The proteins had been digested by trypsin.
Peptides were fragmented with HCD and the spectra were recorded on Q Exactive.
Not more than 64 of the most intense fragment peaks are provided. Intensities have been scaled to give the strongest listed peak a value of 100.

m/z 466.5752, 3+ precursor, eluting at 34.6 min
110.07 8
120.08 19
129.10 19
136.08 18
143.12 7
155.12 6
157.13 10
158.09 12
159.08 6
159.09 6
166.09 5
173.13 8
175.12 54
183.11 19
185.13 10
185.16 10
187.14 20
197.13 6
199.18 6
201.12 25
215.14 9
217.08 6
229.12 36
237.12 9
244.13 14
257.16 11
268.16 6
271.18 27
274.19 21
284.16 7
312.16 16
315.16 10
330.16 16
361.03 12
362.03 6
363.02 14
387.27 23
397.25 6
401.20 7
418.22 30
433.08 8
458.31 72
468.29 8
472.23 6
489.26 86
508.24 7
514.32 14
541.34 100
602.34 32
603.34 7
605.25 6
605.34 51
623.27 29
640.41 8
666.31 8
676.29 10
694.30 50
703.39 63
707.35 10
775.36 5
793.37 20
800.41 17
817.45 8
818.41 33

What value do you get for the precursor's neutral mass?
Result 1396.704 Da; calc: (m/z − 1.00728) × 3.

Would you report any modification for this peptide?
Yes. The peptide carries the following: oxidation on M8.

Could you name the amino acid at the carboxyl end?
That is arginine (R).

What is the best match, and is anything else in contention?
KDTYDAVM(ox)ALVR
P(correct): 0.99
Also possible: none in contention

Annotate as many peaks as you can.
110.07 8 ?
120.08 19 ?
129.10 19 ?
136.08 18 imm(Y)
143.12 7 ?
155.12 6 ?
157.13 10 ?
158.09 12 y1-NH3+
159.08 6 ?
159.09 6 ?
166.09 5 ?
173.13 8 ?
175.12 54 y1+
183.11 19 ?
185.13 10 ?
185.16 10 ?
187.14 20 ?
197.13 6 ?
199.18 6 ?
201.12 25 ?
215.14 9 ?
217.08 6 ?
229.12 36 ?
237.12 9 ?
244.13 14 b2+
257.16 11 y2-NH3+
268.16 6 ?
271.18 27 ?
274.19 21 y2+
284.16 7 ?
312.16 16 ?
315.16 10 ?
330.16 16 ?
361.03 12 ?
362.03 6 ?
363.02 14 ?
387.27 23 y3+
397.25 6 ?
401.20 7 ?
418.22 30 ?
433.08 8 ?
458.31 72 y4+
468.29 8 ?
472.23 6 ?
489.26 86 ?
508.24 7 b4+
514.32 14 ?
541.34 100 y5-CH4SO+
602.34 32 ?
603.34 7 ?
605.25 6 b5-H2O+
605.34 51 y5+
623.27 29 b5+
640.41 8 ?
666.31 8 a6+
676.29 10 b6-H2O+
694.30 50 b6+
703.39 63 ?
707.35 10 ?
775.36 5 b7-H2O+
793.37 20 b7+
800.41 17 ?
817.45 8 ?
818.41 33 ?

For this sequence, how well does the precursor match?
Calculation gives m/z 466.5746, hence an error of +1.2 ppm.

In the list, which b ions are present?
b2, b4, b5, b6 and b7.

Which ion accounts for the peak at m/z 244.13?
The peak at m/z 244.13 is the ion b2+, which here means the first 2 residues (KD), charge 1+.